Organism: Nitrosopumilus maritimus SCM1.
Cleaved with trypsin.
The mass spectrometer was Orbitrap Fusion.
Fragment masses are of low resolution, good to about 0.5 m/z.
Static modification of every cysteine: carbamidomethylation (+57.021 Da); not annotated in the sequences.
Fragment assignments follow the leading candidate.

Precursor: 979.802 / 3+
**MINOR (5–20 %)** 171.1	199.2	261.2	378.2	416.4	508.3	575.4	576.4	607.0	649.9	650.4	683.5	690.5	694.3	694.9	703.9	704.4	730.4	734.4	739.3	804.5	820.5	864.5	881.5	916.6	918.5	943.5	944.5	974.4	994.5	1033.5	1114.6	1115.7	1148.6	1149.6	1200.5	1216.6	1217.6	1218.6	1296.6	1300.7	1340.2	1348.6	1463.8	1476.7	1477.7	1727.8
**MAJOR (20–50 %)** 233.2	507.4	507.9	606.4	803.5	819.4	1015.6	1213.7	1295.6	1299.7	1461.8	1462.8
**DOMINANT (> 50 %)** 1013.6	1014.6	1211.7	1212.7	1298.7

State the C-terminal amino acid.
K = lysine.

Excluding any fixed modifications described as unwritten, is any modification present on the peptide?
Negative.

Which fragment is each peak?
a2 233.2, b2 261.2, y9(2+) 507.4, y5 575.4, y11(2+) or b5 606.4, y12(2+) 649.9, y6 690.5, b14-H2O(2+) 694.3, b6 734.4, y7 803.5, y7 13C 804.5, y8 916.6, y9 1013.6, y9 13C 1014.6, y10 1114.6, y10 13C 1115.7, b12-NH3 1200.5, y11 1211.7, y11 13C 1212.7, b12 1217.6, b12 13C 1218.6, y12 1298.7, y12 13C 1299.7, b13 1348.6, y13 1461.8, y13 13C 1462.8, b15 1476.7, b15 13C 1477.7

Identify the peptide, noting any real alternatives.
IFDDDKGPNTGGMGAYSPTPIIDEDLAK
Match confidence: secure, 99%

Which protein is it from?
Phosphoribosylamine--glycine ligase (purD, A9A4N7), residues 214 to 241.

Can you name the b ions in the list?
b2, b6, b12, b13 and b15.